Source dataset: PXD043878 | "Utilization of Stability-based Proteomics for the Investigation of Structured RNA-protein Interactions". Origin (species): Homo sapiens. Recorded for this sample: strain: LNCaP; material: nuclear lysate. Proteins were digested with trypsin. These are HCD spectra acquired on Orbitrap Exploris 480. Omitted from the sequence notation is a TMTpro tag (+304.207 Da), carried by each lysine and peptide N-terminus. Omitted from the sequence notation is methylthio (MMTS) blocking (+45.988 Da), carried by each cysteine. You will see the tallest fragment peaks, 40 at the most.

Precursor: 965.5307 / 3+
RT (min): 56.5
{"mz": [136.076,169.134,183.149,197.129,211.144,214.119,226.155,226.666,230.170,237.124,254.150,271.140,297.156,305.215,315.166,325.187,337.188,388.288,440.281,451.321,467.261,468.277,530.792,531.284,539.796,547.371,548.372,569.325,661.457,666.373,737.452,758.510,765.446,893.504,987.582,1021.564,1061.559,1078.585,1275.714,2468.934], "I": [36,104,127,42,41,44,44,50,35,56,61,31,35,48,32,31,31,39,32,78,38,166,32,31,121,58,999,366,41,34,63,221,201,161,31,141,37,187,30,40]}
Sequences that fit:
1) YTPVQQGPVGVNVTYGGDPIPK, probability 99%
Mods: only the fixed ones
Chemical formula: C120[13C]14H210N28[15N]4O38
Precursor mass error: -4.6 ppm
Intensity explained: 86%
Backbone bonds with an ion: 12 of 21
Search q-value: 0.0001
Protein's organism: Homo sapiens
Residues whose order the peaks leave open: P8-Y15, G16-D18
Identified fragments: 136.076 -> imm Y | 169.134 -> int PV-CO | 183.149 -> int PI-CO | 197.129 -> int PV | 211.144 -> int PI | 214.119 -> int VN | 254.150 -> int GPV | 271.140 -> int GVN | 297.156 -> int NVT-H2O | 305.215 -> intact tag | 315.166 -> int NVT | 325.187 -> int PVQ | 440.281 -> a1 | 451.321 -> y1 | 467.261 -> int PVGVN | 468.277 -> b1 | 548.372 -> y2 | 569.325 -> b2 | 661.457 -> y3 | 666.373 -> b3 | 737.452 -> a4 | 758.510 -> y4 | 765.446 -> b4 | 893.504 -> b5 | 987.582 -> y7 | 1021.564 -> b6 | 1061.559 -> b7-NH3 | 1078.585 -> b7